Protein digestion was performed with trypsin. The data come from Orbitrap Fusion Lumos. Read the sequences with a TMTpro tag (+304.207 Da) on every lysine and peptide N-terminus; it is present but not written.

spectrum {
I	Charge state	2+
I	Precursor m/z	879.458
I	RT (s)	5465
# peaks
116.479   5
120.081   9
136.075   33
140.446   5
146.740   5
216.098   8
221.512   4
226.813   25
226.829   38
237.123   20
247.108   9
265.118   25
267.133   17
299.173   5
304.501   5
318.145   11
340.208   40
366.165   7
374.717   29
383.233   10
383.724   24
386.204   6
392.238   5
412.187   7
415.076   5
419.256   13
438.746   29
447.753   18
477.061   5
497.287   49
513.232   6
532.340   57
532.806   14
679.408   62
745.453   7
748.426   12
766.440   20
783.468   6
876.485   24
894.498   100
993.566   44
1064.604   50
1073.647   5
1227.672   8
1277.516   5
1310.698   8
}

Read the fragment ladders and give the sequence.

The neutral mass calculated from the precursor m/z 879.458 and charge 2+ is 1756.901 Da.

With a proton (1.007) as the starting point, the b ladder from the N-terminus reads:
b1 419.256: +418.249 = N with the terminal +304.21
b2 532.340: +113.084 = L/I
b3 679.408: +147.068 = F
b4 766.440: +87.032 = S
b5 894.498: +128.058 = Q
b6 993.566: +99.068 = V
b7 1064.604: +71.038 = A
b8 1227.672: +163.068 = Y
Whole peptide (MH+, less water) minus the last b ion: 512.23 = a gap, left open

These steps get as far as NLFSQVAY[512.23 Da], leaving the gaps open. L is written for L/I.

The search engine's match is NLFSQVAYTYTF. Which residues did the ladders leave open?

TYTF weighs 512.227, for the gap of 512.23.
The peptide's calculated mass is 1756.900 Da.

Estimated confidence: 0.99
Marked peaks: 120.081 (Imm-F), 136.075 (Imm-Y), 216.098 (int SQ), 237.123 (int YT-CO), 247.108 (int YT-H2O), 265.118 (int YT), 267.133 (y_2), 299.173 (int QVA), 366.165 (int TYT), 386.204 (int SQVA), 412.187 (y_3-H2O), 419.256 (b_1), 513.232 (y_4-H2O), 532.340 (b_2), 679.408 (b_3), 748.426 (b_4-H2O), 766.440 (b_4), 876.485 (b_5-H2O), 894.498 (b_5), 993.566 (b_6), 1064.604 (b_7), 1227.672 (b_8), 1310.698 (b_9-H2O)